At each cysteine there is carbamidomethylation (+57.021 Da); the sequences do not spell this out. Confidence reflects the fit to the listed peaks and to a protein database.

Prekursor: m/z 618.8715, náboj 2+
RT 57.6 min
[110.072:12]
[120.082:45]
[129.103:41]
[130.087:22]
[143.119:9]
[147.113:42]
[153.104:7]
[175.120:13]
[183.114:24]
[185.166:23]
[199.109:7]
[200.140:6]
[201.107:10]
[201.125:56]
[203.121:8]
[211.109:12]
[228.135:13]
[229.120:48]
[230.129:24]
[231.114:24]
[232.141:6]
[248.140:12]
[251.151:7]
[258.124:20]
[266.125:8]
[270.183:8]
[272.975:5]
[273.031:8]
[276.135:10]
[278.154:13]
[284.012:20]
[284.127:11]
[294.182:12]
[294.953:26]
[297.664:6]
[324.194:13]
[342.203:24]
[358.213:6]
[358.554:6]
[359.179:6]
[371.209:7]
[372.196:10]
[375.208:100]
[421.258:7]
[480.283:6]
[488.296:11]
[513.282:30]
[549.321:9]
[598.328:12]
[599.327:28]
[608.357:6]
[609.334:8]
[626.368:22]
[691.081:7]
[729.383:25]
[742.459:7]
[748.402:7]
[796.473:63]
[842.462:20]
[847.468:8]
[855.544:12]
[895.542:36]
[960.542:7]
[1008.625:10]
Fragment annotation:
mz,ion
147.113,y1 +K
513.282,y4 +HQT
626.368,y5 +I
796.473,y7 +GI
895.542,y8 +V
1008.625,y9 +L
229.120,b2 +EV
342.203,b3 +L
129.103,y1-H2O
130.087,y1-NH3
358.213,y3-H2O
608.357,y5-H2O
609.334,y5-NH3
211.109,b2-H2O
324.194,b3-H2O
480.283,b5-H2O
201.125,a2
270.183,LVG internal
421.258,GIIH internal
110.072,imm H
Best match: EVLVGIIHQTK, firm, 99%
Mods: none; Molecular formula: C56H97N15O16; Calculated monoisotopic mass: 1235.7238 Da; Explained intensity: 42%; Backbone bonds with an ion: 6 of 10; Species: Homo sapiens; Residues the ladder does not order: E1-V2, G5-I6, H8-T10

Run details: Sample species: Homo sapiens. Fragmentation used: HCD.